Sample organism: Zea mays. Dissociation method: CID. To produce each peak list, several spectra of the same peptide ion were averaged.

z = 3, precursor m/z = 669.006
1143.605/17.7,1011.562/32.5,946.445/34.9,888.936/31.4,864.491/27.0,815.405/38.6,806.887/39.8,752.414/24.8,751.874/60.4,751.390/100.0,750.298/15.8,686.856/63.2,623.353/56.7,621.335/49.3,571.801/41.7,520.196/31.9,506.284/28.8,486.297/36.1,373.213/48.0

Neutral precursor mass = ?
The calculation (m/z − 1.00728) × 3 returns 2003.996 Da.

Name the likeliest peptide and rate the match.
1. LDFQEMVMFLQHLPTR (firm, 99%)

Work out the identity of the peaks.
373.213	y3
486.297	y4
506.284	y8++
520.196	internal DFQE
571.801	y9++
621.335	y10++
623.353	y5
686.856	y11++
806.887	y13-NH3++
815.405	y13++
864.491	y7
888.936	y14++
946.445	y15++
1011.562	y8

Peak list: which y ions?
y3, y4, y5, y7, y8, y9, y10, y11, y13, y14 and y15.